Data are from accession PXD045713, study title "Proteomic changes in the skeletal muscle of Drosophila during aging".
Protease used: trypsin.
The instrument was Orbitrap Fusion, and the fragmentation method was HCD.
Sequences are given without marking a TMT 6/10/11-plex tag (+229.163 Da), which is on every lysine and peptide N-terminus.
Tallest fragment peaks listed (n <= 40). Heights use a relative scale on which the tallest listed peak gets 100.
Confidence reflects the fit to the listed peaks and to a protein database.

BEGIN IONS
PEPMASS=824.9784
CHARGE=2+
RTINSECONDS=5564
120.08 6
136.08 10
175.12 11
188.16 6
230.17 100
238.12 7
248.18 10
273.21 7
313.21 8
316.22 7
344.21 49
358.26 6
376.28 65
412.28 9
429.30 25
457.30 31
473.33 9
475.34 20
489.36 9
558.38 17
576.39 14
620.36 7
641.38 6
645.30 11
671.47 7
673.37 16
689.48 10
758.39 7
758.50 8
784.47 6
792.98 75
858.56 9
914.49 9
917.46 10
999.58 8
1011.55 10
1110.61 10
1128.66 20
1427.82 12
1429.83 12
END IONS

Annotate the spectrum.
230.17 (tag ion) | 792.98 (precursor-CH4SO 2+) | 376.28 (y1) | 344.21 (b1) | 457.30 (b2) | 429.30 (a2) | 1128.66 (y8-CH4SO) | 475.34 (y2) | 558.38 (y3-CH4SO) | 1110.61 (b8-CH4SO) | 914.49 (b6) | 758.50 (y5-CH4SO) | 316.22 (a1) | 671.47 (y4-CH4SO) | 641.38 (b4) | 358.26 (y1-H2O)

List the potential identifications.
NLPSWSIM[Oxidation]VK (prob. 0.99)

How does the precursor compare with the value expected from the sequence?
We calculate m/z 824.9785, so the error is -0.1 ppm.

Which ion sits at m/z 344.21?
What appears at m/z 344.21 is b1, namely the first residue (N), charge 1+.

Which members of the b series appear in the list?
b1, b2, b4 and b6.

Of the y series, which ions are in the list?
y1 and y2.